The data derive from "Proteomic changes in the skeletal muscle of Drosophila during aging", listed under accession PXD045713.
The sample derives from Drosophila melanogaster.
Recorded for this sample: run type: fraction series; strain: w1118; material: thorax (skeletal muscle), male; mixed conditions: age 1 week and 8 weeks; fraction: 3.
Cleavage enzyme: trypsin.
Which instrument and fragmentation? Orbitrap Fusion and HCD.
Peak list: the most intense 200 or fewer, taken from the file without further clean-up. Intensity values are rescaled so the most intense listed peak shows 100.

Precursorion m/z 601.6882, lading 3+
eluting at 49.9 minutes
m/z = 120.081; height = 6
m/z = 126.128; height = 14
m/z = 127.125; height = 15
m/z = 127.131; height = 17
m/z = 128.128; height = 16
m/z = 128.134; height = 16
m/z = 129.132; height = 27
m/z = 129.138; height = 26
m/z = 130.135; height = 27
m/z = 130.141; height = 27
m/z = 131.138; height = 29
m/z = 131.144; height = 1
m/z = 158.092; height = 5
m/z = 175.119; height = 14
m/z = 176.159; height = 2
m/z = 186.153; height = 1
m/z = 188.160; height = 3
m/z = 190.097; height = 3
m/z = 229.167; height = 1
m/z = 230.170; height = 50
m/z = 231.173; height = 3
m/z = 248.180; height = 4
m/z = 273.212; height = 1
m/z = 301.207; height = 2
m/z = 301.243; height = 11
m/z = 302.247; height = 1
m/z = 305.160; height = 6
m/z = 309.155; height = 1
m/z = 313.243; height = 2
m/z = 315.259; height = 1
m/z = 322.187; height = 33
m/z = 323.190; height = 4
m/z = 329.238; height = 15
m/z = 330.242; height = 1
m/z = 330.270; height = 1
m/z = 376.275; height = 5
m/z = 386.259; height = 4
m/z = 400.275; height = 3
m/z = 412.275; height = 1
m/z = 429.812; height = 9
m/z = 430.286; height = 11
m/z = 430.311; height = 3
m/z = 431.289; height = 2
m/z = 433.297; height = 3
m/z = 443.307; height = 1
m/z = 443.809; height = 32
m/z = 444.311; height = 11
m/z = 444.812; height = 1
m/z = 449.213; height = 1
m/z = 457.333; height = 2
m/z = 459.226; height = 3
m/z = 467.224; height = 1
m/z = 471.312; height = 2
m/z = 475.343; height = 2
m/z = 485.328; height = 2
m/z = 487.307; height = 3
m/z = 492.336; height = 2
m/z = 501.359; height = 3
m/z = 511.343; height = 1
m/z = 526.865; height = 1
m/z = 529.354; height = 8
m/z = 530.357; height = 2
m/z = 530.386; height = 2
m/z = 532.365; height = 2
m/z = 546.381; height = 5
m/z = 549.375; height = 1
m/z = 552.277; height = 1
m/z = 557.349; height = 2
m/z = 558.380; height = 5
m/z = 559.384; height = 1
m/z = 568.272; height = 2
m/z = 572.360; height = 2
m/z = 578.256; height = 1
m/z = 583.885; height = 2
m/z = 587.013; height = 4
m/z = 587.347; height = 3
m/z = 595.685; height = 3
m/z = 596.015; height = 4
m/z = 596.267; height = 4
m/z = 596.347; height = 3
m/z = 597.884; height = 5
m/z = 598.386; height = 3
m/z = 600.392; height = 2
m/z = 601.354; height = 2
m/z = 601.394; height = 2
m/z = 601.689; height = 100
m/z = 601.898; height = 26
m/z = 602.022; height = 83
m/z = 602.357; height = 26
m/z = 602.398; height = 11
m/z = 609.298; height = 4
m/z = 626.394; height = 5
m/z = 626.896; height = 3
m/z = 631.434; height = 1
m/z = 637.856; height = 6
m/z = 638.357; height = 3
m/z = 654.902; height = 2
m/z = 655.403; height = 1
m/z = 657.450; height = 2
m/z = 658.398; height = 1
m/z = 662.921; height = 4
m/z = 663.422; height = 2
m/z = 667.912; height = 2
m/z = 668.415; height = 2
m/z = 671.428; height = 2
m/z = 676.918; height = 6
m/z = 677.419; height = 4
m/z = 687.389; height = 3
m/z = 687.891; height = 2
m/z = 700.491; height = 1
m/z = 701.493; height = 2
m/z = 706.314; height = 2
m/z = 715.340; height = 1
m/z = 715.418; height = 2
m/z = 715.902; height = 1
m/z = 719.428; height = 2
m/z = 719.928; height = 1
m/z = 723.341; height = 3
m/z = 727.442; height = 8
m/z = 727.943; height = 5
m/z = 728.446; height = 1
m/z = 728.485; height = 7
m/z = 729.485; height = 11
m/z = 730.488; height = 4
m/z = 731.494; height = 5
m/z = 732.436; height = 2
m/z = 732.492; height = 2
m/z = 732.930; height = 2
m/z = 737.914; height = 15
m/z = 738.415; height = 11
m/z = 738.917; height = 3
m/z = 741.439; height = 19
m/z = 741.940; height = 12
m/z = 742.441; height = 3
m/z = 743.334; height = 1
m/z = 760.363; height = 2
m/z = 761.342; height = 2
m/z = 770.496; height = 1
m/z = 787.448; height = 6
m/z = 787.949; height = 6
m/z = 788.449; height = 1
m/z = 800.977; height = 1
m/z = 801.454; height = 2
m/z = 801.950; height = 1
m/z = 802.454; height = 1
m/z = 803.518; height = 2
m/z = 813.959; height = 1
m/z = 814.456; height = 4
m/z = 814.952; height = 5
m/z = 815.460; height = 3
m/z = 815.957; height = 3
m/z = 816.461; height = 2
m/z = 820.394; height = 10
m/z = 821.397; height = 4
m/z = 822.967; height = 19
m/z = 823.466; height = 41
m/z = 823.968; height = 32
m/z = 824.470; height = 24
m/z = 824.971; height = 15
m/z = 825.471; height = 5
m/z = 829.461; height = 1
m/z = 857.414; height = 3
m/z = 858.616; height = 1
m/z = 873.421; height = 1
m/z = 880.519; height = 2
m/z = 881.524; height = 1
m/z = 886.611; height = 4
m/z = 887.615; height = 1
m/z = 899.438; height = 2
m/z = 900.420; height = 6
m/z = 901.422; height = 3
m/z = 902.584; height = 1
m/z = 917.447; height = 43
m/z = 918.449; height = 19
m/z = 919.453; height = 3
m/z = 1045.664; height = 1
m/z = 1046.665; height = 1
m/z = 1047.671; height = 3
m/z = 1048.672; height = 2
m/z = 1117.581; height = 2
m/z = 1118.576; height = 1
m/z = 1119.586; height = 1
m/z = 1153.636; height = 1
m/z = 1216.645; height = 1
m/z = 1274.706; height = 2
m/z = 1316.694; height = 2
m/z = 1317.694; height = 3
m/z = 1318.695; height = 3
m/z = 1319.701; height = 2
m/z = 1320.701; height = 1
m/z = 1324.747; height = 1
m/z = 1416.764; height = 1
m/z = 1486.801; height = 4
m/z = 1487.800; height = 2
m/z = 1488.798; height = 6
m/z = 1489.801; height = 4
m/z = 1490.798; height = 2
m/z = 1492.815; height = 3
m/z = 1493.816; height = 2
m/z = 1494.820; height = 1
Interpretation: [TMT6plex]-VTVK[TMT6plex]PPNGTEFR
Conf.: 99%
Mods: a TMT 6/10/11-plex tag on the N-terminus and a TMT 6/10/11-plex tag on K4 | Mass error: -1.6 ppm | Explained intensity: 67% | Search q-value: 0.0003
Fragment ions:
mz,ion
120.081,Imm-F
126.128,reporter ion
127.125,reporter ion
127.131,reporter ion
128.128,reporter ion
128.134,reporter ion
129.132,reporter ion
129.138,reporter ion
130.135,reporter ion
130.141,reporter ion
131.138,reporter ion
131.144,reporter ion
158.092,y1-NH3
175.119,y1
230.170,intact tag
231.173,intact tag isotope
301.243,a1
302.247,a1 isotope
305.160,y2-NH3
309.155,internal PPN
322.187,y2
323.190,y2 isotope
329.238,b1
330.242,b1 isotope
412.275,b2-H2O
430.286,b2
431.289,b2 isotope
443.809,b4++
444.311,b4++ isotope
444.812,b4++ 2nd isotope
457.333,internal VK[TMT6plex]
459.226,y8++
467.224,internal PPNGT
492.336,b5++
501.359,a3
511.343,b3-H2O
529.354,b3
530.357,b3 isotope
552.277,y4
558.380,internal TVK[TMT6plex]
559.384,internal TVK[TMT6plex] isotope
595.685,precursor-H2O+++
596.015,precursor-NH3+++
596.267,internal PPNGTE
596.347,precursor-NH3+++ isotope
597.884,b7++
598.386,b7++ isotope
601.689,precursor+++
602.022,precursor+++ isotope
602.357,precursor+++ 2nd isotope
609.298,y5
626.394,b8++
626.896,b8++ isotope
637.856,y9++
638.357,y9++ isotope
667.912,b9-H2O++
668.415,b9-H2O++ isotope
676.918,b9++
677.419,b9++ isotope
687.389,y10++
687.891,y10++ isotope
706.314,y6-NH3
723.341,y6
732.436,b10-H2O++
732.930,b10-NH3++
737.914,y11++
738.415,y11++ isotope
738.917,y11++ 2nd isotope
741.439,b10++
741.940,b10++ isotope
742.441,b10++ 2nd isotope
820.394,y7
821.397,y7 isotope
858.616,a4
886.611,b4
887.615,b4 isotope
899.438,y8-H2O
900.420,y8-NH3
901.422,y8-NH3 isotope
917.447,y8
918.449,y8 isotope
919.453,y8 2nd isotope
1274.706,y9